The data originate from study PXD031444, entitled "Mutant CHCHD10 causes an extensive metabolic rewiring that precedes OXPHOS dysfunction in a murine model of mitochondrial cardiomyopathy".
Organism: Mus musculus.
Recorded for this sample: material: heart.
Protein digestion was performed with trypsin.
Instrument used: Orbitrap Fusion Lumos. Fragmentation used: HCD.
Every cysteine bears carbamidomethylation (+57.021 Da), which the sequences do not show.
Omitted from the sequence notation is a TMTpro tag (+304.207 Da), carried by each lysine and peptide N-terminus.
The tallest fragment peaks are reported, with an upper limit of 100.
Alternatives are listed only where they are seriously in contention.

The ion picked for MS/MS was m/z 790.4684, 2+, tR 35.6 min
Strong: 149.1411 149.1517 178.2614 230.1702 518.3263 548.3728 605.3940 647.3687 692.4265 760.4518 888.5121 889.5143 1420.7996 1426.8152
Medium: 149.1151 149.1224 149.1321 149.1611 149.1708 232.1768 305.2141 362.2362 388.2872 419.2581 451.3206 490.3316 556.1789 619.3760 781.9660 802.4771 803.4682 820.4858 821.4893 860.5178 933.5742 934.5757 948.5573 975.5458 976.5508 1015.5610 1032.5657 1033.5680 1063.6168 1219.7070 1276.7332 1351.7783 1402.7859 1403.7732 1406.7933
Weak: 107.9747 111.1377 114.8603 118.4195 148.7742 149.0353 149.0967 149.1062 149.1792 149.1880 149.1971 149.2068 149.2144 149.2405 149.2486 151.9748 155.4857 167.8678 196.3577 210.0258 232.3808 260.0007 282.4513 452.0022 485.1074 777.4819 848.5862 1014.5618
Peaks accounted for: 451.3206: y1; 548.3728: y2; 605.3940: y3; 692.4265: y4; 820.4858: y5; 933.5742: y6; 362.2362: b1; 419.2581: b2; 518.3263: b3; 647.3687: b4; 760.4518: b5; 888.5121: b6; 975.5458: b7; 1032.5657: b8; 802.4771: y5-H2O; 1014.5618: b8-H2O; 490.3316: a3; 619.3760: a4; 860.5178: a6; 305.2141: cleaved tag
Plausible peptides:
1. GGVELQSGPK [high]
PTMs: only the fixed ones; Formula: C57[13C]14H120N14[15N]4O21; Precursor error: -0.3 ppm; Matched intensity: 38%; Backbone bonds with an ion: 9 of 9; Source protein: Obscurin (Obscn, A2AAJ9); Protein's organism: Mus musculus; Observed mass: 1578.922 Da